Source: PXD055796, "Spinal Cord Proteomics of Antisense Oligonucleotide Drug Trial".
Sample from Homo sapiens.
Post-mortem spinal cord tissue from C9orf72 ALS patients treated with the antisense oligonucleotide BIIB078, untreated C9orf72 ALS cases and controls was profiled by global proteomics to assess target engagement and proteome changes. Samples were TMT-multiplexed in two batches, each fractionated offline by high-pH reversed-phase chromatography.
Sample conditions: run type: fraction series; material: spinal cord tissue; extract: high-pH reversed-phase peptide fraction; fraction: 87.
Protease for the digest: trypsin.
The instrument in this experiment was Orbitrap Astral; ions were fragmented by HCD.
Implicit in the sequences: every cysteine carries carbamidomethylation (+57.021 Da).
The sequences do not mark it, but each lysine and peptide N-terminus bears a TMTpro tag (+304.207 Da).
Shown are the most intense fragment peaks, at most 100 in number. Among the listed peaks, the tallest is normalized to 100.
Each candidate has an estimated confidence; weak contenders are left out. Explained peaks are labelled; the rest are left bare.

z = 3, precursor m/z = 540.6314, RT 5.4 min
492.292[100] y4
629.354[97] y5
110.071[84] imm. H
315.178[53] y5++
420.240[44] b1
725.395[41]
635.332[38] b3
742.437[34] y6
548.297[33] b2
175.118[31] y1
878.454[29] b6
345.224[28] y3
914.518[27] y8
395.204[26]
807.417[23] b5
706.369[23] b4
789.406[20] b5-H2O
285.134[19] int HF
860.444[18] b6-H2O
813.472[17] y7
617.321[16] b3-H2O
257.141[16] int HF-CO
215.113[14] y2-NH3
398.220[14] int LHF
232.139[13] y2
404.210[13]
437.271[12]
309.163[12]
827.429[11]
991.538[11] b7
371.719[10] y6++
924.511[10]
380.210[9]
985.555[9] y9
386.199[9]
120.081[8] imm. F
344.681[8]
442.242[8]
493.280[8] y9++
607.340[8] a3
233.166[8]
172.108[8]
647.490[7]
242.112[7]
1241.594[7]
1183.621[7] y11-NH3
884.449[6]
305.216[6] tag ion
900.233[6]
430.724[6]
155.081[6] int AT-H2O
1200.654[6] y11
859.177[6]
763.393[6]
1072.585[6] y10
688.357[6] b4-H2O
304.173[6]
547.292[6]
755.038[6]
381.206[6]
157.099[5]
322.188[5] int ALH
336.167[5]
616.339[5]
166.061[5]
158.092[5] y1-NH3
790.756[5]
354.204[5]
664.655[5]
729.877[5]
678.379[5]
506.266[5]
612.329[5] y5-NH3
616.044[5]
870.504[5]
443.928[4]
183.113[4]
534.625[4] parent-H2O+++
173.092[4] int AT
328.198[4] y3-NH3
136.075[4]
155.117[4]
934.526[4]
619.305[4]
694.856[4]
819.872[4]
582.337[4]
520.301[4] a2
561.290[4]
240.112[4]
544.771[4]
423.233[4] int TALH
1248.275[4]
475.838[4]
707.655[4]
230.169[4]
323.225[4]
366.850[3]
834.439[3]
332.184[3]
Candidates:
1. DQSATALHFLGR (99%)
Molecular formula: C65[13C]7H115N19[15N]2O21
From protein: Angiotensinogen (AGT, P01019)
Taxon: Homo sapiens
Observed mass: 1618.872 Da
Peptide ends: one end was not made by the enzyme